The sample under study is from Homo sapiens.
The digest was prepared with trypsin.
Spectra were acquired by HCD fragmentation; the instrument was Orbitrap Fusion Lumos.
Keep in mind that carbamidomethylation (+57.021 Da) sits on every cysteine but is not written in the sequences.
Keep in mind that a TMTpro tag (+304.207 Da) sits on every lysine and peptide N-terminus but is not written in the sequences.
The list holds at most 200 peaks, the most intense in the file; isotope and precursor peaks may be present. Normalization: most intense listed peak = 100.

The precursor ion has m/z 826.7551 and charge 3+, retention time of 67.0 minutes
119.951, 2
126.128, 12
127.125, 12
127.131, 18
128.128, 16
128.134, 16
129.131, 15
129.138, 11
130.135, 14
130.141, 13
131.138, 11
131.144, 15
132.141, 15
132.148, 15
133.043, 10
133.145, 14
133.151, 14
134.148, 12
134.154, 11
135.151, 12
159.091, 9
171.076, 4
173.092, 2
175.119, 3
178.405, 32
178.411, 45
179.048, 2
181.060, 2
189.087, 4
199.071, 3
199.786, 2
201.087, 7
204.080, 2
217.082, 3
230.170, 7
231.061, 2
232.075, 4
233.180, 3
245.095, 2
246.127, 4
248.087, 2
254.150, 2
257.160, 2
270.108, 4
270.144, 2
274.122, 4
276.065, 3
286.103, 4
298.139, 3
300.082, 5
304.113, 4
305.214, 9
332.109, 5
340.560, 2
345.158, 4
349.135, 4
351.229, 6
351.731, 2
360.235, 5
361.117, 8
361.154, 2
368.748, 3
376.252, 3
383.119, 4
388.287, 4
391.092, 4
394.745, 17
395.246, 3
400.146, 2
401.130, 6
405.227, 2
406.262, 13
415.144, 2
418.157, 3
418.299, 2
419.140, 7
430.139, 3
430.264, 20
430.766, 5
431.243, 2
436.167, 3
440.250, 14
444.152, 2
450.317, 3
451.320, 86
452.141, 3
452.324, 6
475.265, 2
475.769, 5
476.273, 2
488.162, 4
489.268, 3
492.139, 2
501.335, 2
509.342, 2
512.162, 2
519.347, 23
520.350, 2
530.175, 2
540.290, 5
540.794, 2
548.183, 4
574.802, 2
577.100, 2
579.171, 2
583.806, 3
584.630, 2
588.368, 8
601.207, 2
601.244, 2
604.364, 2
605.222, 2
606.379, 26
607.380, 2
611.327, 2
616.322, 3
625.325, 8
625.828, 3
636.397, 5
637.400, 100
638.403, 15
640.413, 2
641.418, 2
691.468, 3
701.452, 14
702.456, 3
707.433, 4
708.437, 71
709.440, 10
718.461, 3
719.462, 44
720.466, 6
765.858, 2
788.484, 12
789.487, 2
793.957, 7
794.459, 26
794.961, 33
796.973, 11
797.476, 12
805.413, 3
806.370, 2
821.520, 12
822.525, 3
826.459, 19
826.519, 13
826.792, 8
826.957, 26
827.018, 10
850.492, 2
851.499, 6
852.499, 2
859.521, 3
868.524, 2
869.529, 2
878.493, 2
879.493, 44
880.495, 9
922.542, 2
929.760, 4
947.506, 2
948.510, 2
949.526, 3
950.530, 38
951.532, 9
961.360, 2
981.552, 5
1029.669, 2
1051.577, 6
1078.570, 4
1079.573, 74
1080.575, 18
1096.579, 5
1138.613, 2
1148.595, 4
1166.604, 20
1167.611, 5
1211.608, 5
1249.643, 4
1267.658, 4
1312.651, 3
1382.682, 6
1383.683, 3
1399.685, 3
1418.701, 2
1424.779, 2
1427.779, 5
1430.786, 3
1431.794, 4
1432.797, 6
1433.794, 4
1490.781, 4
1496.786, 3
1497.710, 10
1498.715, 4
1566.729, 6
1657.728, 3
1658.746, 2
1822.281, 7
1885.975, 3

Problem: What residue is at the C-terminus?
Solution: Lysine, K.

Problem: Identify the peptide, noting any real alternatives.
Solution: TISLCAESTDDCLAWK (99%)

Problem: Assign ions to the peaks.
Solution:
- 126.128: tag reporter
- 127.125: tag reporter
- 127.131: tag reporter
- 128.128: tag reporter
- 128.134: tag reporter
- 129.131: tag reporter
- 129.138: tag reporter
- 130.135: tag reporter
- 130.141: tag reporter
- 131.138: tag reporter
- 131.144: tag reporter
- 132.141: tag reporter
- 132.148: tag reporter
- 133.043: Imm-C(cam)
- 133.145: tag reporter
- 133.151: tag reporter
- 134.148: tag reporter
- 134.154: tag reporter
- 135.151: tag reporter
- 159.091: Imm-W
- 171.076: int(ST-H2O)
- 173.092: int(AE-CO)
- 189.087: int(ST)
- 199.071: int(ES-H2O)
- 201.087: int(AE)
- 204.080: int(CA-CO)
- 217.082: int(ES)
- 231.061: int(DD)
- 232.075: int(CA)
- 246.127: int(LC-CO)
- 274.122: int(LC)
- 276.065: int(DC)
- 286.103: int(STD-H2O)
- 304.113: int(STD)
- 305.214: cleaved tag
- 332.109: int(TDD)
- 345.158: int(LCA)
- 361.117: int(CAE)
- 361.154: int(SLC)
- 391.092: int(DDC)
- 406.262: b1
- 419.140: int(STDD)
- 451.320: y1
- 452.324: y1 isotope
- 492.139: int(TDDC)
- 501.335: b2-H2O
- 519.347: b2
- 520.350: b2 isotope
- 588.368: b3-H2O
- 606.379: b3
- 607.380: b3 isotope
- 637.400: y2
- 638.403: y2 isotope
- 691.468: a4
- 701.452: b4-H2O
- 702.456: b4-H2O isotope
- 708.437: y3
- 709.440: y3 isotope
- 719.462: b4
- 720.466: b4 isotope
- 821.520: y4
- 822.525: y4 isotope
- 851.499: a5
- 852.499: a5 isotope
- 879.493: b5
- 880.495: b5 isotope
- 922.542: a6
- 950.530: b6
- 951.532: b6 isotope
- 981.552: y5
- 1051.577: a7
- 1078.570: y6-H2O
- 1079.573: b7
- 1080.575: b7 isotope
- 1096.579: y6
- 1138.613: a8
- 1148.595: b8-H2O
- 1166.604: b8
- 1167.611: b8 isotope
- 1211.608: y7
- 1249.643: b9-H2O
- 1267.658: b9
- 1312.651: y8
- 1382.682: b10
- 1383.683: b10 isotope
- 1399.685: y9
- 1497.710: b11
- 1498.715: b11 isotope
- 1657.728: b12

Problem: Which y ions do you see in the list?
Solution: y1, y2, y3, y4, y5, y6, y7, y8 and y9.